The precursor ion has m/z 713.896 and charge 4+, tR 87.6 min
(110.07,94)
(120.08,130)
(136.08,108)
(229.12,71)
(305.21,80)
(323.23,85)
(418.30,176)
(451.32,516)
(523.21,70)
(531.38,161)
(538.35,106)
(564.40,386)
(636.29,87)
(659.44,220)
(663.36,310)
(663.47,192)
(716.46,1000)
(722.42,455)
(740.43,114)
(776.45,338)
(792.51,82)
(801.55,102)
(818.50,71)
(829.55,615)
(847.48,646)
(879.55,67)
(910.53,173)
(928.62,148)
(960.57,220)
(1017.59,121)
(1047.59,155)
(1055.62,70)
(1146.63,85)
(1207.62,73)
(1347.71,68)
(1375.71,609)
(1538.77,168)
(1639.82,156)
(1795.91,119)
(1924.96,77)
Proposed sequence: (tmtpro)-ILQGLVEGVTYPAC(cam)HGIW(ox)SK(tmtpro)
Estimated confidence: 90%
Modifications: a TMTpro tag on the N-terminus, carbamidomethylation on C14, oxidation on W18 and a TMTpro tag on K20; Chemical formula: C118[13C]14H208N28[15N]4O35S; Calculated monoisotopic mass: 2851.5552 Da; Intensity explained: 66%; Backbone bonds with an ion: 16 of 19; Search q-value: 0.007; Measured neutral mass: 2851.555 Da
Identified fragments: 451.32: y1 | 538.35: y2 | 740.43: y3 | 910.53: y5 | 1047.59: y6 | 1207.62: y7 | 1375.71: y9 | 1538.77: y10 | 1639.82: y11 | 1795.91: y13 | 1924.96: y14 | 418.30: b1 | 531.38: b2 | 659.44: b3 | 716.46: b4 | 829.55: b5 | 928.62: b6 | 722.42: y3-H2O | 801.55: a5 | 229.12: VE internal | 523.21: PAC(cam)HG internal | 636.29: PAC(cam)HGI internal | 110.07: H immonium | 136.08: Y immonium | 305.21: tag ion

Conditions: Derived from Rattus norvegicus. The sample: material: hippocampus; time: young adult (8 weeks old at start); tmt mix: ethanol gavage and water gavage rats; fraction: 20. Digestion enzyme: trypsin. These spectra were measured on Q Exactive HF.